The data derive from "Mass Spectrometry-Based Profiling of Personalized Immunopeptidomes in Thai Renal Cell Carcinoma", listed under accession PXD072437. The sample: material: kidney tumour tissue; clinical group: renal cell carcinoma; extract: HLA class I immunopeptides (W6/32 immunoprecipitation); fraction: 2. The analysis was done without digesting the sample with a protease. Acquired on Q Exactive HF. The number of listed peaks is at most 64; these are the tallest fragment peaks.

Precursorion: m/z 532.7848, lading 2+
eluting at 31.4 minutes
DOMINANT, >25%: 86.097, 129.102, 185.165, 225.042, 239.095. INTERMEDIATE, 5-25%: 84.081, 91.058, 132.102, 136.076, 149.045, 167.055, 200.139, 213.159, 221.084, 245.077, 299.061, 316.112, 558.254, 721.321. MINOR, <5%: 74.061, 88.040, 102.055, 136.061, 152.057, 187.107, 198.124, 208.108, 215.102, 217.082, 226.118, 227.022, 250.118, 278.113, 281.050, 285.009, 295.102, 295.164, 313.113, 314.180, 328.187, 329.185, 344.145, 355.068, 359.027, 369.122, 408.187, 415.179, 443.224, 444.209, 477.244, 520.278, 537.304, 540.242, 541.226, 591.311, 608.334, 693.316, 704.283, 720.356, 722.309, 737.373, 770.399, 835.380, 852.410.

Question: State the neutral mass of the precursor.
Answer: That works out to 1063.555 Da: (m/z − 1.00728) × 2.

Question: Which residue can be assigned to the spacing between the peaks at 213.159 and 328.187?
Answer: The residue mass of aspartate (D) is 115.027, which matches the gap of 115.028.

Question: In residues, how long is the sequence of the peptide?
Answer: 9 amino acid residues.

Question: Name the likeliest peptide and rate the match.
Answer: LVDEAKNYL
Reliability: very strong, 99%

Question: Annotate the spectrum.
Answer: 132.102: y1; 295.164: y2; 537.304: y4; 608.334: y5; 737.373: y6; 852.410: y7; 213.159: b2; 328.187: b3; 770.399: b7; 520.278: y4-NH3; 591.311: y5-NH3; 720.356: y6-NH3; 835.380: y7-NH3; 185.165: a2; 187.107: internal VD-CO; 200.139: internal AK; 215.102: internal VD; 217.082: internal DE-CO; 245.077: internal DE; 250.118: internal NY-CO; 278.113: internal NY; 314.180: internal AKN; 316.112: internal DEA; 344.145: internal VDE; 415.179: internal VDEA; 443.224: internal EAKN; 444.209: internal DEAK; 477.244: internal AKNY; 84.081: imm. K-NH3; 86.097: imm. L/I; 88.040: imm. D; 102.055: imm. E; 136.076: imm. Y

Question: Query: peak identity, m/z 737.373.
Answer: m/z 737.373 is labelled y6, which refers to the last 6 residues (EAKNYL), charge 1+.